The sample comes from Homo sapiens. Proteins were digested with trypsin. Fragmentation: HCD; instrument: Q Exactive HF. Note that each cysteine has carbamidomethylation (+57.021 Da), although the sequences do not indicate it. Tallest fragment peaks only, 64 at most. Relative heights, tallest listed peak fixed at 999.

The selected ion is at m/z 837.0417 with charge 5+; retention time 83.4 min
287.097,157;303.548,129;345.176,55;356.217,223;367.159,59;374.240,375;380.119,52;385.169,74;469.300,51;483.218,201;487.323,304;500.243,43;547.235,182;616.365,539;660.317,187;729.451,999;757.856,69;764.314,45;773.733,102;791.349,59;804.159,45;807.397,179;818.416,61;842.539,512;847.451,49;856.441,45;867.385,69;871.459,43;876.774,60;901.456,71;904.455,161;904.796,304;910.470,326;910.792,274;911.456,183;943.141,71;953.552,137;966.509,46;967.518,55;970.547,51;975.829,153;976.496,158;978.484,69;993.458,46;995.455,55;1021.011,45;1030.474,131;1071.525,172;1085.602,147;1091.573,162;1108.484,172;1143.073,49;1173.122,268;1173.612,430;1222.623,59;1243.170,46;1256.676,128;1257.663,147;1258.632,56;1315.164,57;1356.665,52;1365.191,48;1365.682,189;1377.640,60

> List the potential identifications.
1. SKESDIMTTN(deam)GVIHVVDKLLYPADTPVGNDQLLEILNK (98%)

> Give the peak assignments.
- 287.097: int. GND
- 345.176: b3+
- 356.217: y6-H2O++
- 374.240: y3+
- 385.169: int. PADT
- 469.300: int. LLEI
- 483.218: int. PVGND
- 487.323: y4+
- 547.235: b5+
- 616.365: y5+
- 660.317: b6+
- 729.451: y6+
- 757.856: b14++
- 791.349: b7+
- 807.397: b15++
- 842.539: y7+
- 876.774: b24+++
- 910.470: b25+++
- 953.552: y8-NH3+
- 975.829: b27+++
- 978.484: b18++
- 993.458: b9+
- 1085.602: y9+
- 1091.573: b20++
- 1108.484: b10+
- 1173.122: b21++
- 1256.676: y11+
- 1356.665: b25-NH3++
- 1365.191: b25++
- 1377.640: b13+

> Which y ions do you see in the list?
y3, y4, y5, y6, y7, y9 and y11.

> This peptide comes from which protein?
Periostin (POSTN, Q15063), residues 609 to 646.

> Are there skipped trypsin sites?
Cleavage was missed after K2 and K18, for a total of 2.